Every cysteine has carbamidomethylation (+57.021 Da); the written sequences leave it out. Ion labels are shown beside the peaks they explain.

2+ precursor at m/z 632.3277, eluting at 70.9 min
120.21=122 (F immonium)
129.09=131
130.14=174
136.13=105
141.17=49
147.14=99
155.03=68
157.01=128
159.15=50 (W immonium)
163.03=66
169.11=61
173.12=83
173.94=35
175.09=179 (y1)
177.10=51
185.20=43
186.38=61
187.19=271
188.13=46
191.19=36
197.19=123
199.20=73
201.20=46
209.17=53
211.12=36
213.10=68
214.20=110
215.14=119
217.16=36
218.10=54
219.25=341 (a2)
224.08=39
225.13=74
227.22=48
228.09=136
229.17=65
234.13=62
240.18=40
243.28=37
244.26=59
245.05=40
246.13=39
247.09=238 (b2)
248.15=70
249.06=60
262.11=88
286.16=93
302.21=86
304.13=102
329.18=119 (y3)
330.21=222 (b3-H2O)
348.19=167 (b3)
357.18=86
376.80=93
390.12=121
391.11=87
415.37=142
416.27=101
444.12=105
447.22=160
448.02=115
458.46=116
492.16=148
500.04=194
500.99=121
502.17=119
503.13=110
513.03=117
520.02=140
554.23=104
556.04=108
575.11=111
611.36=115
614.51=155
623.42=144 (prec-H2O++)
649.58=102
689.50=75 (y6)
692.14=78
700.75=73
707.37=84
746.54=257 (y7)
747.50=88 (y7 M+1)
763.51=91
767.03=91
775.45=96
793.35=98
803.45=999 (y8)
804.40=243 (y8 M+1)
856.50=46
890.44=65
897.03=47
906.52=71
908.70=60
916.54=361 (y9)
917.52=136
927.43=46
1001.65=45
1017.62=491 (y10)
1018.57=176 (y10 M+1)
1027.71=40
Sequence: VFTIGGSWSGPR (prob. 0.99)
Modified residues: none; Formula: C58H86N16O16; Explained intensity: 37%; Measured neutral mass: 1262.641 Da

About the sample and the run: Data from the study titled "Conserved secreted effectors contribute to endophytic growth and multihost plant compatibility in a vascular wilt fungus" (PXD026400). Origin (species): Fusarium oxysporum f. sp. lycopersici 4287. Enzymatic digestion was performed using trypsin. The instrument used was LTQ Orbitrap Elite. The fragment scans are low resolution (about ±0.5 m/z).